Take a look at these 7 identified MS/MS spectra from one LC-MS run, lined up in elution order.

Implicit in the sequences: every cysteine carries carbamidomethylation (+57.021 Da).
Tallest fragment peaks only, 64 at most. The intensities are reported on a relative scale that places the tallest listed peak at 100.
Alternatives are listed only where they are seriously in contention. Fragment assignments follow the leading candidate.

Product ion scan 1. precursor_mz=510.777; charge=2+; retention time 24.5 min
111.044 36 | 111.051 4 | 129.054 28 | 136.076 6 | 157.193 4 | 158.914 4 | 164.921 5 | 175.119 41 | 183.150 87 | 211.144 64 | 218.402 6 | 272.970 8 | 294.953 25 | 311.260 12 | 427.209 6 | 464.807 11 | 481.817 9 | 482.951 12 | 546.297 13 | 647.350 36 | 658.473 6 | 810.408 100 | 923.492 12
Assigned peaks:
ion	m/z
imm Y	136.076
y1+	175.119
a2+	183.150
b2+	211.144
y4+	546.297
y5+	647.350
y6+	810.408
y7+	923.492
Suggested sequence: PLYTQKDR
Posterior probability: 0.99
Formula: C45H73N13O14
Organism: Homo sapiens

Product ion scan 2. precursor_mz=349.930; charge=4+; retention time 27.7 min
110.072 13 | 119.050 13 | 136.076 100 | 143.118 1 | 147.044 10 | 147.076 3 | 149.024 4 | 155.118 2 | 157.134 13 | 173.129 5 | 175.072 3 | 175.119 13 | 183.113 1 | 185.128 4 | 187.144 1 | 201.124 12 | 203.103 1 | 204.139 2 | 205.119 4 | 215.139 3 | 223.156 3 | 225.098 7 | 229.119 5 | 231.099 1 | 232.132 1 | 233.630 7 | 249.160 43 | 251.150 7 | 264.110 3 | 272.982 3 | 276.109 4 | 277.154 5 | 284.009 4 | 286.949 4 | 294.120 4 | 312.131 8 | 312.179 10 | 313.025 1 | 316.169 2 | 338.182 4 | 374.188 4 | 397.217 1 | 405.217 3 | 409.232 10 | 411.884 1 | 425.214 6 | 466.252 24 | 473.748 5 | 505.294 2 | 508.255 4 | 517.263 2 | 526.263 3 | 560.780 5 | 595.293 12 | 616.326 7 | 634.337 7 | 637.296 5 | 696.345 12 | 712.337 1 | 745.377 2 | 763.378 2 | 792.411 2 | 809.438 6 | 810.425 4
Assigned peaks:
ion	m/z
imm H	110.072
imm Y	136.076
int. SS-CO	147.076
int. LS-CO	173.129
int. SS	175.072
y1+	175.119
int. LS-H2O	183.113
int. LT-CO	187.144
int. LS	201.124
int. TE-CO	203.103
y3++	205.119
int. LT	215.139
int. HL-CO	223.156
int. SH	225.098
int. TE	231.099
y4++	233.630
a2+	249.160
int. HL	251.150
b2+	277.154
int. SSH-H2O	294.120
int. SSH	312.131
y2+	312.179
y8+++	316.169
int. SHL	338.182
y10+++	374.188
y7++	405.217
y3+	409.232
y11+++	411.884
int. LSSH	425.214
y4+	466.252
y8++	473.748
y9-H2O++	508.255
y9++	517.263
y10++	560.780
y5+	595.293
y6+	696.345
Suggested sequence: YLSSHLTEGPHR
Posterior probability: 0.99
Formula: C61H93N19O19
Organism: Homo sapiens

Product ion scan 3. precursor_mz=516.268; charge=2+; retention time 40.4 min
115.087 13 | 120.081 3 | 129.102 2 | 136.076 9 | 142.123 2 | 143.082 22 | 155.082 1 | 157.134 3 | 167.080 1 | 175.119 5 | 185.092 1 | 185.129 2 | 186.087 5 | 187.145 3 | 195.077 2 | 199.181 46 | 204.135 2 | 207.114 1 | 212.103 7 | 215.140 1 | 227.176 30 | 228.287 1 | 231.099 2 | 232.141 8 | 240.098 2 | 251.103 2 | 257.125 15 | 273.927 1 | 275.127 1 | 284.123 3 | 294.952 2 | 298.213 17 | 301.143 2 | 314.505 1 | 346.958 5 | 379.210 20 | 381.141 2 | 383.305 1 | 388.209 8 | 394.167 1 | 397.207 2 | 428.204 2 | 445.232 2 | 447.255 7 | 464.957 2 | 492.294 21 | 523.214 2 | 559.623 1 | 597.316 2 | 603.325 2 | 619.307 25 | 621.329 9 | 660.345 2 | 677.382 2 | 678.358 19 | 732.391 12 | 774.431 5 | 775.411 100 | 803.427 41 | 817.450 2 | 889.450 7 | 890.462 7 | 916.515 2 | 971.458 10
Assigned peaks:
ion	m/z
a2+	115.087
imm F	120.081
b2+	143.082
int. PG	155.082
y1+	175.119
int. AN	186.087
int. NP	212.103
y2+	232.141
b3-NH3+	240.098
b3+	257.125
int. PGQ(deam)	284.123
y3+	379.210
y7++	388.209
int. PGQ(deam)L	397.207
y8++	445.232
y4+	492.294
b6-NH3+	523.214
y6+	678.358
y7+	775.411
y8+	889.450
Suggested sequence: AANPGQ(deam)LFGR
Posterior probability: 0.99
Formula: C45H70N14O14
Organism: Homo sapiens

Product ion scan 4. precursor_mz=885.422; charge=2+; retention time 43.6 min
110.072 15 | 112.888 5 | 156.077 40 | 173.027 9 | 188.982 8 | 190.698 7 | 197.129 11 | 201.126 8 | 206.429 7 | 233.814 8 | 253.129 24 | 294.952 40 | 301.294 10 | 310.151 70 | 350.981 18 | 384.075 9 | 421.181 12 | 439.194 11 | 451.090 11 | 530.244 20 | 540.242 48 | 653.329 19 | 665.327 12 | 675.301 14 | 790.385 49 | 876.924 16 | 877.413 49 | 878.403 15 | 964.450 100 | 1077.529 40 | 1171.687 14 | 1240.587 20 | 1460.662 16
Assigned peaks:
ion	m/z
imm H	110.072
y1+	156.077
b2-H2O+	197.129
y2+	253.129
y3+	310.151
y4-H2O+	421.181
y4+	439.194
b5+	530.244
y5+	540.242
y6+	653.329
b6-H2O+	675.301
y7+	790.385
y8+	877.413
y9+	964.450
y10+	1077.529
y11+	1240.587
Suggested sequence: LTEADYLSSHLTEGPH
Posterior probability: 0.99
Formula: C77H116N20O28
Organism: Homo sapiens

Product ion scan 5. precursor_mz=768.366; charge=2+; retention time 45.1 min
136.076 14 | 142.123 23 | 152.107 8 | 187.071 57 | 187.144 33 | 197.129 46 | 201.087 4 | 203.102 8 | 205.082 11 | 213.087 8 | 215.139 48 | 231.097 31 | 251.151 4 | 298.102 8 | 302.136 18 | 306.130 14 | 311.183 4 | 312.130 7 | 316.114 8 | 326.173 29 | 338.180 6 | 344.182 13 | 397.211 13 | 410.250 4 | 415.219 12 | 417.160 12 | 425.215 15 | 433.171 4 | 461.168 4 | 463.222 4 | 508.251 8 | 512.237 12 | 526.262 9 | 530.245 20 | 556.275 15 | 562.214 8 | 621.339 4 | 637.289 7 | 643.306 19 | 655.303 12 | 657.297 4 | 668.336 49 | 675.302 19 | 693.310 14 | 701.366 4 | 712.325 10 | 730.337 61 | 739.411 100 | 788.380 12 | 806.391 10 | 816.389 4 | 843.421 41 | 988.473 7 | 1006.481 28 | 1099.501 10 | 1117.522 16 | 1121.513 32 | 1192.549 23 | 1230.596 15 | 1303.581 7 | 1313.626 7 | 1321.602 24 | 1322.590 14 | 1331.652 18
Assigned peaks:
ion	m/z
imm Y	136.076
y2-H2O+	187.071
a2+	187.144
b2-H2O+	197.129
int. EA	201.087
int. TE-CO	203.102
y2+	205.082
int. TE-H2O	213.087
b2+	215.139
int. TE	231.097
int. HL	251.151
int. EAD-H2O	298.102
int. TEA	302.136
y3+	306.130
int. SSH	312.130
int. EAD	316.114
b3-H2O+	326.173
int. SHL	338.180
b3+	344.182
b4-H2O+	397.211
b4+	415.219
int. TEAD	417.160
int. LSSH	425.215
int. ADYL	463.222
b5-H2O+	512.237
b5+	530.245
y5+	556.275
y6+	643.306
b6-H2O+	675.302
b6+	693.310
y7-H2O+	712.325
y7+	730.337
b7-H2O+	788.380
b7+	806.391
y8+	843.421
y9-H2O+	988.473
y9+	1006.481
b10-H2O+	1099.501
b10+	1117.522
y10+	1121.513
y11+	1192.549
b11+	1230.596
y12-H2O+	1303.581
y12+	1321.602
b12+	1331.652
Suggested sequence: LTEADYLSSHLTEG
Posterior probability: 0.99
Formula: C66H102N16O26
Organism: Homo sapiens

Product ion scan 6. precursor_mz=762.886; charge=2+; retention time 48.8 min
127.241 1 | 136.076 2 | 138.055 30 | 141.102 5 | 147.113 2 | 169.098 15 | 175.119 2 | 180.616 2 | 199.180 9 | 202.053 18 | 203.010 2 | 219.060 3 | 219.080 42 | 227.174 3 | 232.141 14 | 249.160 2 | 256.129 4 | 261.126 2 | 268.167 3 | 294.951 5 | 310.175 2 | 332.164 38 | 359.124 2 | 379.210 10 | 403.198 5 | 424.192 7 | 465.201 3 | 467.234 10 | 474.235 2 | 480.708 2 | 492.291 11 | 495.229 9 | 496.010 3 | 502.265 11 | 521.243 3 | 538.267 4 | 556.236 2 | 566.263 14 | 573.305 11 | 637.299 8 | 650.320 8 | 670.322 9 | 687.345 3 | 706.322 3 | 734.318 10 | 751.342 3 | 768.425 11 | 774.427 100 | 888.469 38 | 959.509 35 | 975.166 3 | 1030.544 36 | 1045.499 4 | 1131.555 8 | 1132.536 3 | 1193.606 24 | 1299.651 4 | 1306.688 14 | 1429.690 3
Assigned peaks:
ion	m/z
imm Y	136.076
y1+	175.119
b2+	219.080
y2+	232.141
int. M(ox)L	261.126
b3-CH4SO+	268.167
b3+	332.164
y3+	379.210
int. M(ox)LY	424.192
a4+	467.234
y4+	492.291
b4+	495.229
b5-CH4SO+	502.265
a5+	538.267
b5+	566.263
b6-CH4SO+	573.305
b6+	637.299
b7-CH4SO+	687.345
b7-NH3+	734.318
b7+	751.342
y7+	774.427
y8+	888.469
y9+	959.509
y10+	1030.544
y11+	1193.606
y12+	1306.688
Suggested sequence: AM(ox)LYAANPGQLFGR
Posterior probability: 0.99
Formula: C68H105N19O19S
Organism: Homo sapiens

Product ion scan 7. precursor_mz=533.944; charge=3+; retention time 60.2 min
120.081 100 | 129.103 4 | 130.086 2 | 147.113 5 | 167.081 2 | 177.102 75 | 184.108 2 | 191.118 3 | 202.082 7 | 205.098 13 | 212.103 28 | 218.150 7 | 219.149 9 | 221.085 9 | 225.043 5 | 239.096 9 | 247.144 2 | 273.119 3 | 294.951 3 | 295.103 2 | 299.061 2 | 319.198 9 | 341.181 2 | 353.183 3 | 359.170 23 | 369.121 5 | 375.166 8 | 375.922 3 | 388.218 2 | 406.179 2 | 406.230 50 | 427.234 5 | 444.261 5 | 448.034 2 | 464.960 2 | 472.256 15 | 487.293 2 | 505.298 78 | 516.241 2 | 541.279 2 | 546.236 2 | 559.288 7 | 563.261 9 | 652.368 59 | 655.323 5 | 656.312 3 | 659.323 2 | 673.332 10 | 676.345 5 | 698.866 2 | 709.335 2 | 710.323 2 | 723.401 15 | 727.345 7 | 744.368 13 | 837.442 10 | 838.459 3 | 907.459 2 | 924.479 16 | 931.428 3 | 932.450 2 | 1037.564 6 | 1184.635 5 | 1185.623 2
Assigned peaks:
ion	m/z
imm F	120.081
y1-H2O+	129.103
y1-NH3+	130.086
y1+	147.113
a2+	177.102
int. PN-CO	184.108
int. SN	202.082
b2+	205.098
int. PN	212.103
y2+	218.150
int. FV-CO	219.149
int. FV	247.144
int. SNA	273.119
y3+	319.198
int. FPN	359.170
y4-H2O+	388.218
y4+	406.230
int. PNFL	472.256
y5-H2O+	487.293
y5+	505.298
b5-NH3+	546.236
int. PNFLS	559.288
b5+	563.261
y6+	652.368
b6-NH3+	659.323
int. PNFLSN	673.332
b6+	676.345
y7+	723.401
y8+	837.442
y9-NH3+	907.459
y9+	924.479
b9-NH3+	931.428
y10+	1037.564
y11+	1184.635
Suggested sequence: GFPNFLSNAFVSTAK
Posterior probability: 0.99
Formula: C75H110N18O21
Organism: Homo sapiens

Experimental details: This sample is of Homo sapiens origin. These are HCD spectra.